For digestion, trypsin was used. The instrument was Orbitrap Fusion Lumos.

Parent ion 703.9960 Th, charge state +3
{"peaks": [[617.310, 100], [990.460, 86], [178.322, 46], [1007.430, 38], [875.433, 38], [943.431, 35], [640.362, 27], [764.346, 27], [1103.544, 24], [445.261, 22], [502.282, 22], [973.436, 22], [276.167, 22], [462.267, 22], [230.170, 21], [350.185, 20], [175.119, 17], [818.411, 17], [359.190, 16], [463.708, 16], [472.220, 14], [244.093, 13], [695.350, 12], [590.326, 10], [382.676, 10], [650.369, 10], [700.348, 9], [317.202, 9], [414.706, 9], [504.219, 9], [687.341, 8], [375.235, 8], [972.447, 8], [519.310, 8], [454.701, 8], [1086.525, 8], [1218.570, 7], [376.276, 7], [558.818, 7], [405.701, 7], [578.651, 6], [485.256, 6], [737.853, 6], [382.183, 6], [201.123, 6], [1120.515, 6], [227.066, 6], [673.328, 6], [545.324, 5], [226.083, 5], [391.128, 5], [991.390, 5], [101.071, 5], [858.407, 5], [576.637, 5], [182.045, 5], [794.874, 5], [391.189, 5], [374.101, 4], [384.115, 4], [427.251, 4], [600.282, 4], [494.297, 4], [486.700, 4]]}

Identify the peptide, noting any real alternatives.
(tmt)-SQGDM(ox)QDLN(deam)GNNQSVTR [0.99]

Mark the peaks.
101.071: immonium Q
175.119: y1+
201.123: int(VT)
230.170: whole tag
244.093: int(QD)
276.167: y2+
317.202: b1+
375.235: y3+
391.128: int(DM(ox)Q)
427.251: b2-H2O+
445.261: b2+
462.267: y4+
485.256: b3-NH3+
502.282: b3+
590.326: y5+
600.282: b4-NH3+
617.310: b4+
687.341: y6-NH3+
700.348: b5-CH4SO+
764.346: b5+
818.411: y7+
858.407: y8-NH3+
875.433: y8+
943.431: b7-CH4SO+
972.447: y9-H2O+
973.436: y9-NH3+
990.460: y9+
1007.430: b7+
1086.525: y10-NH3+
1103.544: y10+
1120.515: b8+
1218.570: y11+